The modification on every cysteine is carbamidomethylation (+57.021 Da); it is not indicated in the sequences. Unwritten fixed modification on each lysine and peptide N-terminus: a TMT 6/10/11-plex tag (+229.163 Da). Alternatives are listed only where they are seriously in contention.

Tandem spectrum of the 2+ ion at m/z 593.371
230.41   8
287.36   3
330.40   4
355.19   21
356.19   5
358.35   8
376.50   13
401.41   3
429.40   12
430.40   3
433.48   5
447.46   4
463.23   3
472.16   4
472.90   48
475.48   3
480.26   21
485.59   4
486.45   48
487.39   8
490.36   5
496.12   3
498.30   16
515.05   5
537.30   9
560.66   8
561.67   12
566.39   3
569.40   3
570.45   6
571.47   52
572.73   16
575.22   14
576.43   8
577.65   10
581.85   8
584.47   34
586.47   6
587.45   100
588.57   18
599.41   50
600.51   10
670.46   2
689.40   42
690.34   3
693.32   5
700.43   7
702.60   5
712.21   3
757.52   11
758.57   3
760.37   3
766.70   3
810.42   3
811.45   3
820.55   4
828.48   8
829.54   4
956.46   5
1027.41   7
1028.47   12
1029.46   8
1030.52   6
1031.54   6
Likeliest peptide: GAAGIPGGK [secure, 99%]
Mods: only the fixed ones | Monoisotopic mass: 1184.7283 Da | Explained intensity: 47% | Bond coverage: 8 of 8 | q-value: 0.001 | Taxon: Mus musculus | Neutral mass: 1184.727 Da | Order not fixed by the main ion series: none
Matched peaks:
ion	m/z
b1	287.36
a2	330.40
b2	358.35
y1	376.50
a3	401.41
b3	429.40
b3 13C	430.40
y2	433.48
b4	486.45
b4 13C	487.39
y3	490.36
y4-NH3	570.45
p-H2O++	584.47
y4	587.45
y4 13C	588.57
b5	599.41
b5 13C	600.51
y5	700.43
y6	757.52
y6 13C	758.57
b8	810.42
y7	828.48
y7 13C	829.54

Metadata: Taxon: Mus musculus. Lysate methanol-precipitated, dissolved in urea, reduced with TCEP, alkylated with iodoacetamide, biotinylated proteins enriched on streptavidin beads, trypsin digested, TMT labeled and pooled; EASY PepMap RSLC C18 nanoLC on Orbitrap Fusion Tribrid. Recorded for this sample: strain: C2C12; material: myoblast cells; treatment: APEX-galectin-1 proximity labeling; extract: streptavidin enrichment of biotinylated proteins. Proteolysis: trypsin. Which instrument and fragmentation? Orbitrap Fusion and CID. The fragment scans are low resolution (about ±0.5 m/z).